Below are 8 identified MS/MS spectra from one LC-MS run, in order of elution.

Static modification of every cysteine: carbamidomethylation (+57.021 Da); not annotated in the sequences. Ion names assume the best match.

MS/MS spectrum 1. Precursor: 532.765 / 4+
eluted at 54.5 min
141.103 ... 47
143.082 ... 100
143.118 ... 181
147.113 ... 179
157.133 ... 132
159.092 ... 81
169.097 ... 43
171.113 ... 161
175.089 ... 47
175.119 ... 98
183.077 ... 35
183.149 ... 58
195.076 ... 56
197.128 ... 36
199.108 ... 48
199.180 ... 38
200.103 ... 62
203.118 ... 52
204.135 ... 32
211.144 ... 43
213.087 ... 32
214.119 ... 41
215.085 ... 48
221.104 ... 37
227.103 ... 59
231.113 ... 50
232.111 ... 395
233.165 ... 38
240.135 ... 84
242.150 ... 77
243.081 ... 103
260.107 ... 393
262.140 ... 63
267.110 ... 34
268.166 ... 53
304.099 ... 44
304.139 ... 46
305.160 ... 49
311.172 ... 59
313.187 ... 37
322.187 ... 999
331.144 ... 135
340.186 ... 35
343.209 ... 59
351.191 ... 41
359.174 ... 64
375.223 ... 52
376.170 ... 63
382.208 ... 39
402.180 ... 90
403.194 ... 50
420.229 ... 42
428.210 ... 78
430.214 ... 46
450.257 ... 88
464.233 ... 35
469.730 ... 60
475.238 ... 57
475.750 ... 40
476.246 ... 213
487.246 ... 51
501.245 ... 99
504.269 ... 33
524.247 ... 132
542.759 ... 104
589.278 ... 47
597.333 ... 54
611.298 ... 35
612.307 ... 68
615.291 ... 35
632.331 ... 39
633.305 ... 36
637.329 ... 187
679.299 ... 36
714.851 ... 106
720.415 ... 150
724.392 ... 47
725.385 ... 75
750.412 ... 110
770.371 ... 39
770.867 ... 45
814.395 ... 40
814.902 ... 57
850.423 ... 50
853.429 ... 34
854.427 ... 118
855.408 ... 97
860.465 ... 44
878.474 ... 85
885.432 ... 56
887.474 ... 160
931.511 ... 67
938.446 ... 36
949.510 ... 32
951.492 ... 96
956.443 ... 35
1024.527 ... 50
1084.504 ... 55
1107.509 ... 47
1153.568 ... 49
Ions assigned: 322.187 (y2) | 232.111 (a2) | 260.107 (b2) | 637.329 (y5) | 887.474 (y7) | 331.144 (internal CVA) | 524.247 (y4) | 750.412 (y6) | 714.851 (y11++) | 501.245 (b5) | 175.119 (y1) | 402.180 (internal CVAA) | 242.150 (internal VAA) | 359.174 (b3) | 814.902 (y13++ iso1) | 885.432 (y15++) | 1024.527 (y8) | 1153.568 (y9) | 305.160 (y2-NH3) | 430.214 (b4) | 770.867 (y12-NH3++ iso1) | 214.119 (internal AAA) | 814.395 (y13++) | 770.371 (y12-NH3++) | 313.187 (internal VAAA)
Putative peptide: VCVAAAQFQEHHILSDFR (prob. 0.99)
Theoretical neutral mass: 2127.0320 Da; Explained intensity: 43%; From protein: Laminin subunit gamma 3 (LAMC3, F1N0T1)

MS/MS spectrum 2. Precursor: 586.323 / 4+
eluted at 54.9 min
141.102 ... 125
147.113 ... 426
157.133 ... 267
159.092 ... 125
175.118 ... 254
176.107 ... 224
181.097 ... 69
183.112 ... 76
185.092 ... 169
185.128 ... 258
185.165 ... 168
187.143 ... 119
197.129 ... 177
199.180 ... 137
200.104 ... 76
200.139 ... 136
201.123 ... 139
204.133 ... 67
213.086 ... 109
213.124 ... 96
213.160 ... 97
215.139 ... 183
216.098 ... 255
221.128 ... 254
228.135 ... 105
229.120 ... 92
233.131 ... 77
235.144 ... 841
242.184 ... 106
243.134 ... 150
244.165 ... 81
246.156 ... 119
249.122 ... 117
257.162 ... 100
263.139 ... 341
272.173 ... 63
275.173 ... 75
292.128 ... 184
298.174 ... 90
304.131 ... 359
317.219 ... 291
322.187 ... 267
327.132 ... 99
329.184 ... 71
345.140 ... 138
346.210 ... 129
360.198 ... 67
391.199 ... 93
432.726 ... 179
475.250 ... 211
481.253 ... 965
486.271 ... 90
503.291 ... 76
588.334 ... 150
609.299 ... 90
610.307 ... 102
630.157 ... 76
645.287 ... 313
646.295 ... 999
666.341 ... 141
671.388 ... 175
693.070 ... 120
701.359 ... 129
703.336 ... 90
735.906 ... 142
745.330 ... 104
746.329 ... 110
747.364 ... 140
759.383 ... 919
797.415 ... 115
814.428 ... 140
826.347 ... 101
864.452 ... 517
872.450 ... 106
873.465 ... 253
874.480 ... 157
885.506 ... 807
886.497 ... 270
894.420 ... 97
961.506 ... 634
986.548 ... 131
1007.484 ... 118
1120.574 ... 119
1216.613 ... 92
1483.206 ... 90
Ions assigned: 646.295 (b5) | 759.383 (b6) | 885.506 (y8) | 147.113 (y1) | 475.250 (y4) | 671.388 (y12++) | 588.334 (y5) | 735.906 (y13++) | 345.140 (internal ETN) | 346.210 (y3) | 872.450 (b7) | 257.162 (y2-H2O) | 327.132 (internal ETN-H2O) | 1216.613 (b10) | 229.120 (y4-H2O++) | 298.174 (internal PSI) | 275.173 (y2) | 329.184 (y3-NH3)
Putative peptide: YNRPDIIETNIKPSILEAQK (prob. 0.99)
Theoretical neutral mass: 2341.2642 Da; Explained intensity: 28%; From protein: Elongator complex protein 1 (ELP1, E1BBQ3)

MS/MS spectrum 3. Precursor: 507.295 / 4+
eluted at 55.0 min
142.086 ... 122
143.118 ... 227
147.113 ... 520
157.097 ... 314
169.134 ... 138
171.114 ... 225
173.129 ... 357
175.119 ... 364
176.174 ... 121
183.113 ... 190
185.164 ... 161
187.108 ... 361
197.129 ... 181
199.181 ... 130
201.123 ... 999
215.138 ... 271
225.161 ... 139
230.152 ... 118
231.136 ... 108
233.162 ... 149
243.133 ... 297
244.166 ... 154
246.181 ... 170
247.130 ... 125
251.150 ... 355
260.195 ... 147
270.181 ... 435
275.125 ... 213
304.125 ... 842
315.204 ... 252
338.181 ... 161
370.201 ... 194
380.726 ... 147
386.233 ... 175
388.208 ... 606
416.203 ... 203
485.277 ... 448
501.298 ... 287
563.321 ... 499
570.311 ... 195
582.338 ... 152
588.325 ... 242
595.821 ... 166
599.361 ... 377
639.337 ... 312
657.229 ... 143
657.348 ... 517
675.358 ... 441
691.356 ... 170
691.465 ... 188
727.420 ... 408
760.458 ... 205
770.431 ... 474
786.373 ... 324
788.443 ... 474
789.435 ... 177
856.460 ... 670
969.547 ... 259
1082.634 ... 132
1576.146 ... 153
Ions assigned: 201.123 (y2-NH3) | 856.460 (y8) | 388.208 (b3) | 147.113 (y1) | 657.348 (b6-H2O) | 563.321 (y11++) | 770.431 (b7-H2O) | 788.443 (b7) | 485.277 (y9++) | 675.358 (b6) | 270.181 (internal LGV) | 727.420 (y7) | 599.361 (y6) | 251.150 (b2) | 157.097 (internal GV) | 243.133 (internal LE) | 501.298 (b4) | 215.138 (internal LE-CO) | 969.547 (y9) | 315.204 (y3) | 588.325 (b5) | 143.118 (internal LG-CO) | 171.114 (internal LG) | 275.125 (internal HH) | 570.311 (b5-H2O) | 370.201 (b3-H2O) | 338.181 (b6++) | 582.338 (y6-NH3) | 247.130 (internal HH-CO)
Putative peptide: IHHLSSLLGVLEQGRAPAK (prob. 0.99)
Theoretical neutral mass: 2025.1483 Da; Explained intensity: 62%; From protein: Thiamine-triphosphatase (THTPA, Q8MKF1)

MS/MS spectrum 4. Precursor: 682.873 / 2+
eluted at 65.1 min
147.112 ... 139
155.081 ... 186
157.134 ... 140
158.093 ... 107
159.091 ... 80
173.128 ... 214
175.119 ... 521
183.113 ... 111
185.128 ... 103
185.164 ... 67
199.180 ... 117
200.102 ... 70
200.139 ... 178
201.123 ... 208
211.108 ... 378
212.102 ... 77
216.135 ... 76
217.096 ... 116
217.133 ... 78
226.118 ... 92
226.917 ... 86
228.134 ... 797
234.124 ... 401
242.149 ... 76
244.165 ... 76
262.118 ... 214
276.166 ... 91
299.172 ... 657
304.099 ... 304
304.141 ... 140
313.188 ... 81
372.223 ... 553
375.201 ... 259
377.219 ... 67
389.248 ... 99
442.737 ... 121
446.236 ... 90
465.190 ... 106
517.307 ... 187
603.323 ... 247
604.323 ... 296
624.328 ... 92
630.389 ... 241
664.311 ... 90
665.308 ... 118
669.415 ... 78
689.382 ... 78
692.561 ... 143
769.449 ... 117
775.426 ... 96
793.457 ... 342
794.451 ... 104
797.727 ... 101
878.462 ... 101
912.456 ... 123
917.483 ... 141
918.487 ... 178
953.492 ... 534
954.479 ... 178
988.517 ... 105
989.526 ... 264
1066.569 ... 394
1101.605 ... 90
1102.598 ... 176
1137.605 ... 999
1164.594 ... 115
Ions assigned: 1137.605 (y9) | 228.134 (b2) | 299.172 (b3) | 372.223 (y3-NH3) | 953.492 (y7) | 175.119 (y1) | 1066.569 (y8) | 211.108 (b2-NH3) | 793.457 (y6) | 630.389 (y5) | 517.307 (y4) | 200.139 (a2) | 157.134 (internal AL-CO) | 158.093 (y1-NH3) | 185.128 (internal AL) | 389.248 (y3) | 624.328 (y10-H2O++) | 276.166 (y2) | 313.188 (internal QAL) | 242.149 (internal LQ) | 200.102 (internal QA)
Putative peptide: VQALCYLQLTR (prob. 0.99)
Theoretical neutral mass: 1363.7282 Da; Explained intensity: 51%; From protein: WD repeat and FYVE domain-containing protein 1 (WDFY1, Q2KIY3)
Likely also present: NFLASQVPFPSR/2 at m/z 681.86, with 262.118 (b2) | 375.201 (b3) | 446.236 (b4) | 603.323 (y5) | 917.483 (y8) | 988.517 (y9) | 1101.605 (y10)

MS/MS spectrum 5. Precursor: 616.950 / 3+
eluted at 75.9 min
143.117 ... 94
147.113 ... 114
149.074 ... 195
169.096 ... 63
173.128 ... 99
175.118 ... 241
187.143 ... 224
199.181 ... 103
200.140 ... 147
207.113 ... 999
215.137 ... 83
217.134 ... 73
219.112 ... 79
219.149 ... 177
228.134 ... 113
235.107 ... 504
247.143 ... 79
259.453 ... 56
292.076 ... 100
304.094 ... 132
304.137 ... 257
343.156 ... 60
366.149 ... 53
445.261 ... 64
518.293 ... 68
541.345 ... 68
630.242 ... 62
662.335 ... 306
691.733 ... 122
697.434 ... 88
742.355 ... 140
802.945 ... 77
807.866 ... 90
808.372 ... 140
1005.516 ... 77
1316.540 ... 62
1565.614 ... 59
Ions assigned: 207.113 (a2) | 235.107 (b2) | 662.335 (y11++) | 175.118 (y1) | 219.149 (internal FV-CO) | 742.355 (y12++) | 808.372 (y13++ iso1) | 292.076 (internal MC) | 807.866 (y13++) | 247.143 (internal FV) | 445.261 (y4) | 366.149 (b3)
Putative peptide: AYMCPFMQFVEGGRR (prob. 0.90)
Theoretical neutral mass: 1847.8270 Da; Explained intensity: 53%; From protein: SEC24 homolog C, COPII coat complex component (SEC24C, E1BIU0)

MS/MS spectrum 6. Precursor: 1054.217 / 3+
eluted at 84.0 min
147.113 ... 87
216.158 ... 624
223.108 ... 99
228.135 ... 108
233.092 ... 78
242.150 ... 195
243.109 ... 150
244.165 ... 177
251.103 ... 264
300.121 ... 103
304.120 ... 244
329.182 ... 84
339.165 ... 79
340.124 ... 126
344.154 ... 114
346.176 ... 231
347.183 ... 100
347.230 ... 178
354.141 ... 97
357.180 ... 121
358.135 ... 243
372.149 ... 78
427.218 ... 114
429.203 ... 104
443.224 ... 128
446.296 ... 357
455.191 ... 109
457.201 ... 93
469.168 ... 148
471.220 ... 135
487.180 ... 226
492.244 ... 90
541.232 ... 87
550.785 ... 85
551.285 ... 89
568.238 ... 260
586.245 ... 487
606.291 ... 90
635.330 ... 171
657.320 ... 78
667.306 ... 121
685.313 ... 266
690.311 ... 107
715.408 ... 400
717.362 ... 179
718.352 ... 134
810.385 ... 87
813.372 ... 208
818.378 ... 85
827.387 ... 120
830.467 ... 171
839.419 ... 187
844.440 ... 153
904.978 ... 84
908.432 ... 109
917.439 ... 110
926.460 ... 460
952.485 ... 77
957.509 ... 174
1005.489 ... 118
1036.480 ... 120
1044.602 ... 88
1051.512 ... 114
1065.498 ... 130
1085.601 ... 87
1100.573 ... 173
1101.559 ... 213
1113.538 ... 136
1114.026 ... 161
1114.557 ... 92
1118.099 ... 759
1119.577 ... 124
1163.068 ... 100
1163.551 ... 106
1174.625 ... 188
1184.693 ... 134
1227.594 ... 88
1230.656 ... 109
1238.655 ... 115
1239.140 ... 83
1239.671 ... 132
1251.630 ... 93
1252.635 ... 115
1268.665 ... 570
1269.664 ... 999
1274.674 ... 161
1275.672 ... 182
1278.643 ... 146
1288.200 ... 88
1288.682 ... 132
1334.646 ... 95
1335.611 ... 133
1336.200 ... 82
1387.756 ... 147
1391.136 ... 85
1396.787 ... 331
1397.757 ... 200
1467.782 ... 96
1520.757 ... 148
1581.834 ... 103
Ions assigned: 1118.099 (y22++) | 586.245 (b7) | 926.460 (b10) | 715.408 (y7) | 446.296 (y4) | 1396.787 (y13) | 685.313 (b8) | 568.238 (b7-H2O) | 813.372 (b9) | 1174.625 (y23++) | 347.230 (y3) | 957.509 (y9) | 844.440 (y8) | 243.109 (internal GGGA) | 1184.693 (y11) | 667.306 (b8-H2O) | 1005.489 (b11-H2O) | 1238.655 (y24++) | 427.218 (internal PSLE) | 908.432 (b10-H2O) | 228.135 (internal GGL) | 1581.834 (y15) | 1467.782 (y14) | 1334.646 (b14-H2O) | 457.201 (b6) | 1288.200 (y25++) | 1085.601 (y10) | 147.113 (y1) | 904.978 (y18++) | 657.320 (a8)
Putative peptide: VDGGGAEVQLPSLEGGLNAPDVKLEGPDVSLK (prob. 0.99)
Theoretical neutral mass: 3159.6299 Da; Explained intensity: 35%; From protein: AHNAK nucleoprotein (AHNAK, A0A3Q1NE82)

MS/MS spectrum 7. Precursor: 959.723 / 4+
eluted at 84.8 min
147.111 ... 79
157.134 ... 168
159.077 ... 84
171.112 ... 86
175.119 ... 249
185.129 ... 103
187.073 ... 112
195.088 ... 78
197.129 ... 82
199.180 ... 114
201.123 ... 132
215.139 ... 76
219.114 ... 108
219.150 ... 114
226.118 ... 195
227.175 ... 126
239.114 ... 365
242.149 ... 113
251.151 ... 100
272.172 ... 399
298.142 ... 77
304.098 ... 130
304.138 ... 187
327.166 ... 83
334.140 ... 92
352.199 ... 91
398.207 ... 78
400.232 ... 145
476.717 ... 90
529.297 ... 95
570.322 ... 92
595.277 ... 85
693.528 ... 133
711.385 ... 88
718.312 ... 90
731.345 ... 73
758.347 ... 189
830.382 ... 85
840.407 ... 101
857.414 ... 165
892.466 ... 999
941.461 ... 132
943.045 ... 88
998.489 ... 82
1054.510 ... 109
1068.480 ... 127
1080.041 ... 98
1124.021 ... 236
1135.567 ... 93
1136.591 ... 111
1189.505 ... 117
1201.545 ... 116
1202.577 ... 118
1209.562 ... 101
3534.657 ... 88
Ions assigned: 892.466 (y7) | 239.114 (b2) | 175.119 (y1) | 758.347 (b6) | 857.414 (b7) | 941.461 (y16++) | 352.199 (b3) | 718.312 (b12-NH3++) | 595.277 (b5) | 398.207 (y6++) | 298.142 (b5++)
Putative peptide: HTLDQYVESDYTLLYLHHGLTSDNKPSFSWLR (prob. 0.90)
Theoretical neutral mass: 3834.8642 Da; Explained intensity: 33%; From protein: Rho GTPase activating protein 1 (ARHGAP1, A0AAA9SMB1)

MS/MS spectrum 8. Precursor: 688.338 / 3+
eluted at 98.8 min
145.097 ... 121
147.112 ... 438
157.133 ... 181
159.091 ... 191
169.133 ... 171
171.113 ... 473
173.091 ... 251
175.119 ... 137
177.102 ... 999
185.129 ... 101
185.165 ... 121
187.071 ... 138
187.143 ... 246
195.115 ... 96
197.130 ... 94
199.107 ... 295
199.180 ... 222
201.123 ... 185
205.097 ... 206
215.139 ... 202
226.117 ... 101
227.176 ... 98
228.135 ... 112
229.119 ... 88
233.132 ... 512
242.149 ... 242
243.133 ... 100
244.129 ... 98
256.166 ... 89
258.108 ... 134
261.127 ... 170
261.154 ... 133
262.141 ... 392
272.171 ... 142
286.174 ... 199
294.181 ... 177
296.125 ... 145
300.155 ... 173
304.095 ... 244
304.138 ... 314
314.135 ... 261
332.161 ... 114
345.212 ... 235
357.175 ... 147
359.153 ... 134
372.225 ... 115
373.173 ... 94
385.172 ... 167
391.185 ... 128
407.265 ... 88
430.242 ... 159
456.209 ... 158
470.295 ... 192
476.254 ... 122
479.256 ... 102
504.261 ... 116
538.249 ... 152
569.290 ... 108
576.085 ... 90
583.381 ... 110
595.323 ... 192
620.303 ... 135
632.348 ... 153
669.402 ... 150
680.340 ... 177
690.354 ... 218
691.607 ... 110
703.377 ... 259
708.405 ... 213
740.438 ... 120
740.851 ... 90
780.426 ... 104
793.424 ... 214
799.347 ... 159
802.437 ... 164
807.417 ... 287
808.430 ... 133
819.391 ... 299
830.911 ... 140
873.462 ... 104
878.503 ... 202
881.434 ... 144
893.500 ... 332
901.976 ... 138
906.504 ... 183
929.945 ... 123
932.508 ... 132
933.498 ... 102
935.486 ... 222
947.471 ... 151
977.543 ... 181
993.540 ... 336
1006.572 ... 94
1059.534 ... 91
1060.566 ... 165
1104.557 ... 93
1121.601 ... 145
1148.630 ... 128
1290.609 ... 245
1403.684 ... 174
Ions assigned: 177.102 (a2) | 147.112 (y1) | 262.141 (y2) | 819.391 (y6) | 314.135 (internal PTD) | 1290.609 (y10) | 690.354 (y5) | 205.097 (b2) | 159.091 (immonium W) | 1403.684 (y11) | 300.155 (internal ALD) | 385.172 (internal PTDA) | 1060.566 (y8) | 456.209 (internal PTDAA) | 947.471 (y7) | 296.125 (internal PTD-H2O) | 881.434 (y15++) | 830.911 (y14++) | 620.303 (y16+++) | 258.108 (internal DAA) | 359.153 (internal TDAA) | 391.185 (y3) | 929.945 (y16++) | 504.261 (y4) | 569.290 (internal PTDAAL) | 244.129 (y2-H2O) | 373.173 (y3-H2O)
Putative peptide: GFPTDAALDDIKEWLEDK (prob. 0.99)
Theoretical neutral mass: 2061.9895 Da; Explained intensity: 32%; From protein: Lupus La protein homolog (SSB, P10881)
Likely also present: AAIQDGLLGMFLK/2 at m/z 688.88, with 256.166 (b3) | 407.265 (y3) | 595.323 (y5) | 993.540 (y9) | 1121.601 (y10)

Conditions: The biological source of the sample is Bos taurus. Sample conditions: material: anterior pituitary; time: 21 weeks of age. Proteins were cut into peptides with trypsin. For these measurements the instrument was Q Exactive HF and fragmentation was done by HCD.